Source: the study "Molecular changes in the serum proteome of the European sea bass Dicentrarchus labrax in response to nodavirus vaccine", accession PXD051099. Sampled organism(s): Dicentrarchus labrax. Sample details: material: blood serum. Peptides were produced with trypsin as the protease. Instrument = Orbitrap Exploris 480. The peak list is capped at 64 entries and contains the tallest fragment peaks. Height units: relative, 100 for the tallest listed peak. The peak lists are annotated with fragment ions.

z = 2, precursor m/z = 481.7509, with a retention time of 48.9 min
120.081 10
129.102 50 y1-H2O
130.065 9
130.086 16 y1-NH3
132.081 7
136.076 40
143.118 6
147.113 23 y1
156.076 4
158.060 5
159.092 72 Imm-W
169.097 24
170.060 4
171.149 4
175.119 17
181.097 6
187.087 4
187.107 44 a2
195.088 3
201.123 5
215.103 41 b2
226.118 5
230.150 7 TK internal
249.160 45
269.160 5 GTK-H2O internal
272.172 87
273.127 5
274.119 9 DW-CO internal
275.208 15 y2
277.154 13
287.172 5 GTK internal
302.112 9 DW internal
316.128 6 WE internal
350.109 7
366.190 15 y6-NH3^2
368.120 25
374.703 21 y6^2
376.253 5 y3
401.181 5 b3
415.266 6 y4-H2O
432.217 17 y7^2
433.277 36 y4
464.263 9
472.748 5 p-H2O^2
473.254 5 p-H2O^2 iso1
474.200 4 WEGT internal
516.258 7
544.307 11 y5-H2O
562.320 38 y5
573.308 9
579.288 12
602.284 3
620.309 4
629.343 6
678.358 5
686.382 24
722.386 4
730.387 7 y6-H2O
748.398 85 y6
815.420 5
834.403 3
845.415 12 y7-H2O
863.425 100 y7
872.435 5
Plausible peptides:
- VDWEGTKK - very high
Calculated monoisotopic mass: 961.4869 Da
Precursor mass error: +0.4 ppm
Explained intensity: 61%
Bond coverage: 7 of 7